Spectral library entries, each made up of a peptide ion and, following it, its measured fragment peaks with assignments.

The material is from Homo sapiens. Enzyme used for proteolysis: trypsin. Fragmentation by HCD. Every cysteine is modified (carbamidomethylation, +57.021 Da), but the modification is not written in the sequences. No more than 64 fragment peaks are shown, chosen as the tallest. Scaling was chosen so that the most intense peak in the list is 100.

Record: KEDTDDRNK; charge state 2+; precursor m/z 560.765
```text
84.081 Th, 100 (imm K-17)
101.108 Th, 8 (a1)
129.102 Th, 80 (y1-18)
147.113 Th, 6 (y1)
150.539 Th, 4
184.009 Th, 37
184.030 Th, 60
192.886 Th, 4
226.118 Th, 6
240.133 Th, 10 (b2-18)
318.941 Th, 4
373.170 Th, 6 (b3)
417.258 Th, 7 (y3)
496.719 Th, 23 (y8(2+))
497.211 Th, 4
532.286 Th, 19 (y4)
551.761 Th, 15 (parent-18(2+))
552.253 Th, 18 (parent-17(2+))
589.245 Th, 7 (b5)
748.355 Th, 28 (y6)
863.381 Th, 31 (y7)
864.367 Th, 8
992.426 Th, 35 (y8)
1141.149 Th, 6
```
Estimated probability: 0.99

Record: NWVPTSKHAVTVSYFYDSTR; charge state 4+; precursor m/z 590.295
```text
119.049 Th, 5
120.081 Th, 77 (imm F)
130.065 Th, 7
136.076 Th, 86 (imm Y)
159.092 Th, 5 (imm W)
175.119 Th, 8 (y1)
223.108 Th, 4 (int(SY-28))
251.103 Th, 4 (int(SY))
256.108 Th, 3
259.140 Th, 3 (y2-17)
271.140 Th, 6
273.135 Th, 30 (a2)
276.167 Th, 4 (y2)
279.098 Th, 4 (int(YD))
283.118 Th, 3 (b2-18)
283.144 Th, 13 (int(YF-28))
284.102 Th, 5 (b2-17)
301.130 Th, 62 (b2)
311.139 Th, 3 (int(YF))
321.149 Th, 8 (y5(2+))
363.199 Th, 43 (y3)
383.172 Th, 3 (b3-17)
394.682 Th, 5 (y6(2+))
400.198 Th, 54 (b3)
460.217 Th, 3 (y4-18)
461.198 Th, 4 (y4-17)
478.226 Th, 80 (y4)
495.774 Th, 3
560.799 Th, 3 (b10(2+))
561.299 Th, 3 (b10(2+) M+1)
602.319 Th, 3 (b11-18(2+))
602.818 Th, 3 (b11-18(2+) M+1)
611.322 Th, 5 (b11(2+))
623.278 Th, 3 (y5-18)
624.270 Th, 3 (y5-17)
641.290 Th, 100 (y5)
651.847 Th, 4 (b12-18(2+))
660.853 Th, 3 (b12(2+))
661.356 Th, 4 (b12(2+) M+1)
690.365 Th, 3
695.368 Th, 18 (b13-18(2+))
695.868 Th, 18 (b13-18(2+) M+1)
704.375 Th, 13 (b13(2+))
721.398 Th, 6
771.905 Th, 3
776.900 Th, 8 (b14-18(2+))
785.907 Th, 3 (b14(2+))
788.359 Th, 35 (y6)
804.438 Th, 4
822.448 Th, 5
859.443 Th, 3 (b15(2+))
903.503 Th, 4
904.503 Th, 4
921.526 Th, 7
922.514 Th, 3
951.428 Th, 4 (y7)
990.538 Th, 16
1008.545 Th, 15
1020.543 Th, 3
1038.461 Th, 4 (y8)
1089.612 Th, 3
1153.600 Th, 16
1171.614 Th, 12
1318.670 Th, 8
```
Estimated probability: 0.99

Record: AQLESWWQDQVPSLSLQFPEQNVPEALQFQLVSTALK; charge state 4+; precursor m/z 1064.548
```text
298.141 Th, 16 (int(PEA))
313.187 Th, 7 (b3)
331.234 Th, 6 (y3)
355.162 Th, 13 (int(PEQ))
367.198 Th, 15
372.149 Th, 5 (int(QDQ))
385.207 Th, 7 (int(PSLS))
411.223 Th, 6 (int(PEAL))
432.282 Th, 10 (y4)
442.228 Th, 9 (b4)
469.204 Th, 19 (int(PEQN))
471.221 Th, 5 (int(QDQV))
480.282 Th, 5
519.314 Th, 26 (y5)
529.260 Th, 5 (b5)
539.283 Th, 11 (int(PEALQ))
540.280 Th, 14
551.249 Th, 8
558.227 Th, 5 (int(WQDQ))
568.273 Th, 38 (int(PEQNV))
608.341 Th, 5
616.261 Th, 5
618.383 Th, 15 (y6)
626.352 Th, 23 (int(PSLSLQ))
657.299 Th, 5
686.340 Th, 5
687.346 Th, 9 (a6)
697.328 Th, 9 (b6-18)
715.340 Th, 26 (b6)
731.467 Th, 14 (y7)
755.411 Th, 8
772.938 Th, 21 (y14(2+))
773.429 Th, 37
814.420 Th, 6
826.371 Th, 7
843.381 Th, 6
859.525 Th, 16 (y8)
865.404 Th, 5
901.422 Th, 9 (b7)
927.498 Th, 5
930.403 Th, 5
1006.593 Th, 29 (y9)
1026.560 Th, 7
1029.475 Th, 7 (b8)
1043.513 Th, 6
1056.576 Th, 9 (y19(2+))
1117.632 Th, 5 (y10-17)
1127.552 Th, 5
1130.102 Th, 8 (y20(2+))
1134.652 Th, 22 (y10)
1144.515 Th, 8 (b9)
1241.614 Th, 8
1247.737 Th, 11 (y11)
1253.620 Th, 5
1272.568 Th, 12 (b10)
1318.781 Th, 9 (y12)
1323.661 Th, 5
1340.687 Th, 22
1353.625 Th, 9 (b11-18)
1354.623 Th, 11 (b11-18 M+1)
1371.635 Th, 38 (b11)
1527.858 Th, 5 (y14-17)
1544.872 Th, 100 (y14)
2112.163 Th, 5
```
Estimated probability: 0.99

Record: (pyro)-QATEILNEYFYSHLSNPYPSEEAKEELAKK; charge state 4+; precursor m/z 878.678
```text
102.056 Th, 22 (imm E)
120.081 Th, 56 (imm F)
129.103 Th, 20 (y1-18)
130.087 Th, 9 (y1-17)
136.076 Th, 18 (imm Y)
147.113 Th, 20 (y1)
157.134 Th, 16
183.077 Th, 10 (b2)
185.129 Th, 39
199.181 Th, 10
213.088 Th, 22 (int(TE-18))
221.129 Th, 10
228.135 Th, 14 (int(LN))
231.098 Th, 46 (int(TE))
233.129 Th, 18
244.093 Th, 16 (int(NE))
249.124 Th, 11
266.114 Th, 22 (b3-18)
275.208 Th, 7 (y2)
284.125 Th, 39 (b3)
287.176 Th, 8
332.197 Th, 12
344.182 Th, 10 (int(TEI))
357.178 Th, 13 (int(LNE))
364.151 Th, 8
385.172 Th, 12 (a4)
395.157 Th, 96 (b4-18)
407.157 Th, 11 (int(NEY))
409.246 Th, 9
413.168 Th, 100 (b4)
467.176 Th, 8
480.247 Th, 9
498.257 Th, 25 (a5)
508.241 Th, 11 (b5-18)
510.293 Th, 14
526.252 Th, 47 (b5)
623.377 Th, 14
639.338 Th, 9 (b6)
679.863 Th, 58 (y12(2+))
737.464 Th, 7
777.399 Th, 8
807.499 Th, 15
809.922 Th, 20 (y14(2+))
882.424 Th, 9 (b8)
910.459 Th, 11 (y16(2+))
920.446 Th, 8 (y23(3+))
958.461 Th, 27 (y24(3+))
967.001 Th, 8 (y17(2+))
996.157 Th, 26 (y25(3+))
1022.599 Th, 10
1079.049 Th, 10 (y19(2+))
1084.517 Th, 7
1136.623 Th, 9
1137.626 Th, 21
1160.583 Th, 9 (y20(2+))
1207.662 Th, 8
1208.665 Th, 16
1255.546 Th, 10
1322.688 Th, 8
1323.692 Th, 27
1358.721 Th, 60 (y12)
1368.627 Th, 9
1424.738 Th, 26
1571.806 Th, 9
```
Estimated probability: 0.99